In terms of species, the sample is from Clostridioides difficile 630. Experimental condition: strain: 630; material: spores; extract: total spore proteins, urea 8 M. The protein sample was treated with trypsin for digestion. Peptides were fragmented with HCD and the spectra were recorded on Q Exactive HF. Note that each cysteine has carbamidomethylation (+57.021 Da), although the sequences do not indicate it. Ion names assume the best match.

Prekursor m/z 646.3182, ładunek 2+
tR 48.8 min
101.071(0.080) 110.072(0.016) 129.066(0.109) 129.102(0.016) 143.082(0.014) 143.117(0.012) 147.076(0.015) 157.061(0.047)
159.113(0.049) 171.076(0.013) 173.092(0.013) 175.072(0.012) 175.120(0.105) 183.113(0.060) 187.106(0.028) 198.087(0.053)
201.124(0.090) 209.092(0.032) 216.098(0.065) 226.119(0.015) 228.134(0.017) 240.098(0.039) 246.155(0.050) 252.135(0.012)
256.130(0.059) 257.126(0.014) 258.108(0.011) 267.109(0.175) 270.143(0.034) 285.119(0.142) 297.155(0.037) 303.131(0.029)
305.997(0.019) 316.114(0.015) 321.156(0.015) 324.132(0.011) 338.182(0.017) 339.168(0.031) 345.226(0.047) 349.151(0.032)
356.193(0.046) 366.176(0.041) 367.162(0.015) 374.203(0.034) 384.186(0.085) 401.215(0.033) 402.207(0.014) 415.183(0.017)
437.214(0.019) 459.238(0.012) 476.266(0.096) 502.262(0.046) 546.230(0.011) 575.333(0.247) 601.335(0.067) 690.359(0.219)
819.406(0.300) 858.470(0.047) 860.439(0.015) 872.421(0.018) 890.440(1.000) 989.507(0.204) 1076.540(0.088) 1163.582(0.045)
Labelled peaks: 175.120 y1; 246.155 y2; 345.226 y3; 476.266 y4; 575.333 y5; 690.359 y6; 819.406 y7; 890.440 y8; 989.507 y9; 1076.540 y10; 1163.582 y11; 129.066 b2; 216.098 b3; 303.131 b4; 459.238 y4-NH3; 872.421 y8-H2O; 437.214 y8-NH3^2; 198.087 b3-H2O; 285.119 b4-H2O; 384.186 b5-H2O; 101.071 a2; 147.076 SS-CO internal; 157.061 SS-H2O internal; 159.113 SV-CO internal; 175.072 SS internal; 187.106 SV internal; 316.114 AED internal; 415.183 VAED internal
Likeliest peptide: GASSVAEDVMVAR
Confidence in the match: 0.99
Modifications: none
Calculated mass: 1290.6238 Da
Precursor mass error: -1.5 ppm
Matched intensity: 73%
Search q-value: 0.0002
From protein: Dihydroorotase (pyrC, Q18C47)
Position in protein: 203-215
Residues whose order the peaks leave open: G1-A2
Probable co-eluting peptide: EVLGEHVNQAGSLVTPER/3 at m/z 645.67, with 401.215 y3; 502.262 y4; 601.335 y5; 858.470 y8